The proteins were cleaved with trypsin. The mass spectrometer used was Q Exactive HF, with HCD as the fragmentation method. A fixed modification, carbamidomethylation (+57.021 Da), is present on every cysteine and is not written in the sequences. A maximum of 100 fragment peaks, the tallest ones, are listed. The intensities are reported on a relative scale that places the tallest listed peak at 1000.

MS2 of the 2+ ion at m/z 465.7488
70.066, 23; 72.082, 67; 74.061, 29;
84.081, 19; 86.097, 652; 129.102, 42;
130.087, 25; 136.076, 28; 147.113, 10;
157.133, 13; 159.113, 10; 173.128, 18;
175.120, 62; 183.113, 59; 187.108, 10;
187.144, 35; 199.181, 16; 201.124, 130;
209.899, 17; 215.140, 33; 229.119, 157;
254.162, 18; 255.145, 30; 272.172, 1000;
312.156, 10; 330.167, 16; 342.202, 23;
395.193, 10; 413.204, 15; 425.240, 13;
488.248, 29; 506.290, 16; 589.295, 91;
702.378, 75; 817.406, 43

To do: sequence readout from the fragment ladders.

From precursor m/z 465.7488 and charge 2+, the neutral mass comes to 929.483 Da.

Starting from water plus a proton (19.018), the y series reads from the C-terminus:
y1 175.120: +156.102 = R
y2 272.172: +97.052 = P
y4 488.248: +216.076 = tentatively D + T, or E + S, order unknown
y5 589.295: +101.047 = T
y6 702.378: +113.083 = L/I
y7 817.406: +115.028 = D
Beyond the last y ion, up to the whole peptide (MH+): 113.08 = L/I

b ladder from the N-terminus, baseline proton = 1.007:
b2 229.119: +228.112 = tentatively D + L/I, or E + V, or M + P, order unknown
b3 342.202: +113.083 = L/I

Partial sequence: LDLT[216.076 Da]PR. Read L as L or I.

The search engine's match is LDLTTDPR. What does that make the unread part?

216.076 Da is TD, whose residues add up to 216.075.
The peptide's calculated mass is 929.482 Da.

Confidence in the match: almost certain, 99%
Interpreted peaks: 175.120 -> y1; 272.172 -> y2; 488.248 -> y4; 589.295 -> y5; 702.378 -> y6; 817.406 -> y7; 229.119 -> b2; 342.202 -> b3; 254.162 -> y2-H2O; 255.145 -> y2-NH3; 425.240 -> b4-H2O; 201.124 -> a2; 187.144 -> internal LT-CO; 215.140 -> internal LT; 312.156 -> internal DLT-H2O; 330.167 -> internal DLT; 70.066 -> Imm-P; 74.061 -> Imm-T; 86.097 -> Imm-L/I